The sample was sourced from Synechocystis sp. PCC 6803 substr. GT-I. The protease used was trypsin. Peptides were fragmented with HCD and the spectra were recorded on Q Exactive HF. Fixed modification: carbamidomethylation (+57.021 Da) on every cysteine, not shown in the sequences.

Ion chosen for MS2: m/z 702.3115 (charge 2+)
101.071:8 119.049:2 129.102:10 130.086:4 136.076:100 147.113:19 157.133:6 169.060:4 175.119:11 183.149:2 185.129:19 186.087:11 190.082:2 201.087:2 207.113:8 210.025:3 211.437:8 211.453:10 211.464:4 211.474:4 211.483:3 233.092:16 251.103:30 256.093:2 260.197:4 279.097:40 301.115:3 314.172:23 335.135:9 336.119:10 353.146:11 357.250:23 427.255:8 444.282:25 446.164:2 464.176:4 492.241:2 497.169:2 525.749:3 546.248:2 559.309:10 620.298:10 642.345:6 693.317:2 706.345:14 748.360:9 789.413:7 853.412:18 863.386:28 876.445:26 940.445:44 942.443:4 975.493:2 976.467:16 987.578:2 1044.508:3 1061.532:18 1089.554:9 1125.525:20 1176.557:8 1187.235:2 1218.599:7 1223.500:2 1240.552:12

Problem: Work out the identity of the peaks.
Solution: y1 147.11, y2 260.20, y3 357.25, y4 444.28, y5 559.31, y6 706.35, y7 853.41, y8 940.45, y10 1125.53, y11 1240.55, b2 279.10, b3 336.12, b4 464.18, y1-H2O 129.10, y1-NH3 130.09, y4-NH3 427.26, y6-CH4SO 642.35, y7-CH4SO 789.41, y8-CH4SO 876.45, y9-H2O++ 525.75, y10-CH4SO 1061.53, y11-CH4SO 1176.56, b4-H2O 446.16, a2 251.10, int. GQ 186.09, int. N[+0.9840]GQ 301.12, int. SFM[+15.9949]D 497.17, immonium Q 101.07, immonium Y 136.08

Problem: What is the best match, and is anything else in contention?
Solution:
- YN[+0.9840]GQSFM[+15.9949]DSPLK | very strong, 99%

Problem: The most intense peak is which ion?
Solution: The peak at m/z 136.076 comes from immonium Y, that is, the immonium ion of tyrosine.

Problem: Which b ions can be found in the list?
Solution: b2, b3 and b4.